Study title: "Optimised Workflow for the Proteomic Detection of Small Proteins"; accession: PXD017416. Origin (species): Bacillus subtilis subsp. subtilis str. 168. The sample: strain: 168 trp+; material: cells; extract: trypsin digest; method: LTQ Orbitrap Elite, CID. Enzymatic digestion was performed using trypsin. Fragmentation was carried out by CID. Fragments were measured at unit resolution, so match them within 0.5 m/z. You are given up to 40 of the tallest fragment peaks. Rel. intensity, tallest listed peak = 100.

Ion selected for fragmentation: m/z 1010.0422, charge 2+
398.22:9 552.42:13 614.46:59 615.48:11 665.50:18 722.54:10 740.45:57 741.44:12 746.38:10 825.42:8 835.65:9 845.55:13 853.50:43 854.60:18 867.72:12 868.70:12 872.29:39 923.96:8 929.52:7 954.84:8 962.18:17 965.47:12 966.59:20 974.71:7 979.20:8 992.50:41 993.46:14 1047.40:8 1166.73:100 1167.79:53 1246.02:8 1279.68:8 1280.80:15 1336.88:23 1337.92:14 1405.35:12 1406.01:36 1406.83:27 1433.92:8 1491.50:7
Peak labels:
  614.46 y6+
  867.72 y9+
  954.84 y10+
  1166.73 y12+
  1279.68 y13+
  1336.88 y14+
  398.22 b5+
  740.45 b9+
  853.50 b10+
  1406.01 b16+
  923.96 y20-H2O++
  552.42 b7-H2O+
  665.50 b8-H2O+
  722.54 b9-H2O+
  835.65 b10-H2O+
  825.42 a10+
  615.48 y6+ M+1
  741.44 b9+ M+1
  854.60 b10+ M+1
  1167.79 y12+ M+1
  1337.92 y14+ M+1
  1406.83 b16+ M+1
Hits: {"[Delta:H(2)C(2)]-AGSGVATLGLPDSPGVPEGIAK": "uncertain, 40%", "other": "uncertain, 60%"}